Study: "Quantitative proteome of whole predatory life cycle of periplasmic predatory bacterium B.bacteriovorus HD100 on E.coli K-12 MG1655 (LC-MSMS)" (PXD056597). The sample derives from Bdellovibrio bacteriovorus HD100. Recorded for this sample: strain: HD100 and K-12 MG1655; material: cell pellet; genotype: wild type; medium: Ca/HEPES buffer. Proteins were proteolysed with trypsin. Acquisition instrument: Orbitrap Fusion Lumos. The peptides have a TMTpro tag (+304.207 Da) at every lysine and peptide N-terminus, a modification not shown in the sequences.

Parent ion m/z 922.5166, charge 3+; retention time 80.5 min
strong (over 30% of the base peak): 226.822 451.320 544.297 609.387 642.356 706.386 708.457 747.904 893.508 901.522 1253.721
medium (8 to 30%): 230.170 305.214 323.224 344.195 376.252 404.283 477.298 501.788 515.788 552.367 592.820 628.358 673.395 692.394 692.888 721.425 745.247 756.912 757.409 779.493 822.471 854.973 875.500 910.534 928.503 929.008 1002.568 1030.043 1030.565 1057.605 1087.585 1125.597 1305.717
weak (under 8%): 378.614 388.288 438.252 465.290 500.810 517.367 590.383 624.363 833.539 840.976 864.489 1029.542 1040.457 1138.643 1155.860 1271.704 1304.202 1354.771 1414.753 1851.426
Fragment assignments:
| m/z | ion |
|---|---|
| 305.21 | intact tag |
| 344.20 | internal PVF |
| 376.25 | b1+ |
| 451.32 | y1+ |
| 477.30 | b2+ |
| 515.79 | b7++ |
| 544.30 | b8++ |
| 552.37 | y2+ |
| 590.38 | b3+ |
| 592.82 | b9++ |
| 609.39 | y3+ |
| 642.36 | b10++ |
| 706.39 | b11++ |
| 708.46 | y4+ |
| 721.43 | b4+ |
| 747.90 | b12-H2O++ |
| 756.91 | b12++ |
| 779.49 | y5+ |
| 822.47 | b5+ |
| 854.97 | b14++ |
| 875.50 | b6-H2O+ |
| 893.51 | b6+ |
| 910.53 | y6+ |
| 928.50 | b15++ |
| 929.01 | b15++ 13C |
| 1002.57 | a7+ |
| 1029.54 | b17++ |
| 1030.04 | b17++ 13C |
| 1030.57 | b7+ |
| 1057.61 | y7+ |
| 1087.59 | b8+ |
| 1253.72 | y9+ |
| 1354.77 | y10+ |
Peptide: ATLMTAHGPVQTPVFMAVGTK
Est. probability: 99%
Elemental formula: C112[13C]14H207N27[15N]4O33S2 | Theoretical neutral mass: 2764.5265 Da | Explained intensity: 64% | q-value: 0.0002 | Source protein: Queuine tRNA-ribosyltransferase (tgt, Q6MKZ0) | Taxon: Bdellovibrio bacteriovorus | Precursor neutral mass: 2764.528 Da | Order not fixed by the main ion series: P13-V14